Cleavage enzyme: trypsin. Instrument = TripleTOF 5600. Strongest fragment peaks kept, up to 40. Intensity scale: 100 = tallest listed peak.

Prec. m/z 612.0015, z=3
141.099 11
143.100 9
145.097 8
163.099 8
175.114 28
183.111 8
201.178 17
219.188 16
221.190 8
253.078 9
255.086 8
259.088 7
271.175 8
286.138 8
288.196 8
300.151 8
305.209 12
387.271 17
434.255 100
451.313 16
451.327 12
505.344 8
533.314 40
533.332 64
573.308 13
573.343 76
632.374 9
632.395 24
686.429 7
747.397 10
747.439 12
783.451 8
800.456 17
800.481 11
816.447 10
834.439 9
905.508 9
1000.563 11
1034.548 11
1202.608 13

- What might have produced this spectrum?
  [iTRAQ8plex]-EVVN[Deamidated]SAENLGEVLR
Confidence in the match: 95%
Next best: none

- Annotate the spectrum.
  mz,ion
271.175,y2-NH3
387.271,y3
434.255,b1
533.332,b2
573.343,y5
632.395,b3
686.429,y6
783.451,y7-NH3
800.456,y7
816.447,b5-H2O
834.439,b5
905.508,b6
1000.563,y9
1034.548,b7
1202.608,y11

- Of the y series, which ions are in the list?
  y3, y5, y6, y7, y9 and y11.

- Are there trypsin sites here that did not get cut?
  There are none.